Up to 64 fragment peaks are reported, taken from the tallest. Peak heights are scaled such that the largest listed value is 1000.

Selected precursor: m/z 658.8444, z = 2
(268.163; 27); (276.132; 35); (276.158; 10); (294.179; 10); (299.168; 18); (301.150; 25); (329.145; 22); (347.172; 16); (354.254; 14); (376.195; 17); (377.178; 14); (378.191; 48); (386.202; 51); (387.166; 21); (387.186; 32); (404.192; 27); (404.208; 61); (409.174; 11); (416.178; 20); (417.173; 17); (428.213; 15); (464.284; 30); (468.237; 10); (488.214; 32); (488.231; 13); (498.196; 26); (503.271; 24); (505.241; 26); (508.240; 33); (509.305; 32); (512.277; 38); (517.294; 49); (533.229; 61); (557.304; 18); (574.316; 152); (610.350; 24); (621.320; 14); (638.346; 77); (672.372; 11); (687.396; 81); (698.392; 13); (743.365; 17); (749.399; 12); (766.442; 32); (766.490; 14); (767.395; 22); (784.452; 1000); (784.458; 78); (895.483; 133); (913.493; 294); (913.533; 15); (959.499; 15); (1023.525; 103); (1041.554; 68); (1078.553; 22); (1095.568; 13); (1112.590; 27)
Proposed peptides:
- GFAQEPLGLQEK - 99%
PTMs: none
Precursor mass error: -2.3 ppm
Share of listed intensity explained: 53%
Observed mass: 1315.674 Da
Fragment ions: 268.163 [int PLG]; 276.132 [b3]; 276.158 [y2]; 299.168 [int GLQ]; 329.145 [int AQE]; 347.172 [int FAQ]; 376.195 [a4]; 386.202 [y3-H2O]; 387.166 [b4-NH3]; 387.186 [y3-NH3]; 404.192 [b4]; 404.208 [y3]; 428.213 [int GLQE]; 505.241 [a5]; 509.305 [int PLGLQ]; 512.277 [y9-H2O++]; 517.294 [y4]; 533.229 [b5]; 557.304 [y5-NH3]; 574.316 [y5]; 621.320 [y11-H2O++]; 638.346 [int PLGLQE]; 687.396 [y6]; 743.365 [b7]; 766.442 [y7-H2O]; 784.458 [y7]; 895.483 [b9-H2O]; 913.493 [b9]; 1023.525 [b10-H2O]; 1041.554 [b10]; 1095.568 [y10-NH3]; 1112.590 [y10]

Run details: The sample was digested using trypsin. Recorded on timsTOF Pro.